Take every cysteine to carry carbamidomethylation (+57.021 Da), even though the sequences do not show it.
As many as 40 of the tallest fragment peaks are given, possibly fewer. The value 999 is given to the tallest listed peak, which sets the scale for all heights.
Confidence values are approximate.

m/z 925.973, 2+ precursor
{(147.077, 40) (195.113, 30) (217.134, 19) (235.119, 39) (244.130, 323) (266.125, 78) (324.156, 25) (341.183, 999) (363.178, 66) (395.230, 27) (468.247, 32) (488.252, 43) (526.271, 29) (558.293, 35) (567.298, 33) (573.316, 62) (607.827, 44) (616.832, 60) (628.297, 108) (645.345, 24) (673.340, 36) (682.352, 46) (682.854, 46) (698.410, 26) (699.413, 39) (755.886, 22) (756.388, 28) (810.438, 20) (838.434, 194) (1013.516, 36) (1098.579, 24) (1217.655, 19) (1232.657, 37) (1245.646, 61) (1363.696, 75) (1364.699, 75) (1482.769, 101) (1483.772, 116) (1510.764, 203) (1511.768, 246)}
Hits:
  HQPHQPLPPTVMFPPQ - 99%
Elemental formula: C86H127N23O21S
Share of listed intensity explained: 94%
Backbone bonds with an ion: 11 of 15
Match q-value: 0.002
From protein: Beta-casein (CSN2, P02666)
Taxon: Bos taurus
Ions assigned:
{(147.077, 40)(y1) (195.113, 30)(internal PP) (217.134, 19)(?) (235.119, 39)(internal PH) (244.130, 323)(y2) (266.125, 78)(b2) (324.156, 25)(y3-NH3) (341.183, 999)(y3) (363.178, 66)(b3) (395.230, 27)(internal PPTV) (468.247, 32)(b8^2) (488.252, 43)(y4) (526.271, 29)(internal PPTVM) (558.293, 35)(b10-H2O^2) (567.298, 33)(b10^2) (573.316, 62)(internal PHQPL) (607.827, 44)(b11-H2O^2) (616.832, 60)(b11^2) (628.297, 108)(b5) (645.345, 24)(?) (673.340, 36)(internal PPTVMF) (682.352, 46)(b12^2) (682.854, 46)(b12^2 13C) (698.410, 26)(?) (699.413, 39)(?) (755.886, 22)(b13^2) (756.388, 28)(b13^2 13C) (810.438, 20)(a7) (838.434, 194)(b7) (1013.516, 36)(y9) (1098.579, 24)(?) (1217.655, 19)(?) (1232.657, 37)(b11) (1245.646, 61)(?) (1363.696, 75)(b12) (1364.699, 75)(b12 13C) (1482.769, 101)(a13) (1483.772, 116)(a13 13C) (1510.764, 203)(b13) (1511.768, 246)(b13 13C)}

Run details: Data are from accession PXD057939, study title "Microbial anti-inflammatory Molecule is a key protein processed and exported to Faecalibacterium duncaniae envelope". Species of origin: Faecalibacterium duncaniae. Conditions of this sample: strain: A2-165; medium: BHIS-GAC (brain heart infusion, yeast extract, glucose, acetate, cysteine); material: culture supernatant; extract: Oasis HLB solid-phase extraction, 10 kDa filtrate (peptides); time: 25 h (late stationary phase). Measurement was carried out with no protease digestion. Acquisition details: instrument Orbitrap Fusion Lumos, fragmentation HCD.